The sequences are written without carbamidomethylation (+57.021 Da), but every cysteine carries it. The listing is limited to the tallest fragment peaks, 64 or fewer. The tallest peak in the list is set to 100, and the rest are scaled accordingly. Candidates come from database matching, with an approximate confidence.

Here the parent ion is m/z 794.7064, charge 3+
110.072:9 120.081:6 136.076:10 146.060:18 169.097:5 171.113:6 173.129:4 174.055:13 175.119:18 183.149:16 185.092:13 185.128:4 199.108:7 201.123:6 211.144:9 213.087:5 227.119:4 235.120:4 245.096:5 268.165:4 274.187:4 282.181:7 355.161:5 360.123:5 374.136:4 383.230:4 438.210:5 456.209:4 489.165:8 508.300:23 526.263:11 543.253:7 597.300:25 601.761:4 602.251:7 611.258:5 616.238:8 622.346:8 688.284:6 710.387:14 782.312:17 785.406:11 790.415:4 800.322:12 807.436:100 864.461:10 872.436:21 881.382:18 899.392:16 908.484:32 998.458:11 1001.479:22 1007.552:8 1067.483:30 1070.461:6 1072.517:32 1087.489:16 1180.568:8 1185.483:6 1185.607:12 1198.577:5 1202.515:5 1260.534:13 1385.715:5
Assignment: DPM[Oxidation]ELYHGPEW[Trp->Kynurenin]VTPLATSYR [strong, 90%]
Modifications: oxidation on M3 and oxidation to kynurenine on W11
Formula: C107H156N26O34S
Calculated mass: 2381.0998 Da
Precursor error: -1.0 ppm
Explained intensity: 40%
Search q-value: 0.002
Observed mass: 2381.097 Da
Residues whose order the peaks leave open: D1-P2, Y6-E10, T17-Y19
Labelled peaks: 110.072 imm(H) | 136.076 imm(Y) | 175.119 y1 | 185.092 a2 | 213.087 b2 | 282.181 internal-PLA | 360.123 b3 | 374.136 internal-PM[Oxidation]E | 383.230 internal-TPLA | 489.165 b4 | 526.263 y4 | 543.253 internal-ELYH | 597.300 y5 | 602.251 b5 | 688.284 b11^2 | 710.387 y6 | 790.415 y7-17 | 807.436 y7 | 908.484 y8 | 1007.552 y9 | 1185.483 b10

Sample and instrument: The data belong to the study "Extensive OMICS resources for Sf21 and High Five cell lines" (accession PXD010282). Species in the dataset: Spodoptera frugiperda and Trichoplusia ni. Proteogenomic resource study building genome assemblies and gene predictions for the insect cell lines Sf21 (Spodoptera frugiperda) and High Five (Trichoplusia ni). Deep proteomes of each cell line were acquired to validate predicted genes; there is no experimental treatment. Sample conditions: strain: Sf21; material: cells; extract: tryptic peptides, high pH reversed-phase prefractionated; method: MaxQuant Andromeda peak list, HCD FTMS. For digestion, trypsin was used. Peaks come from MaxQuant's processed lists, in which most multiply charged fragments are given as 1+.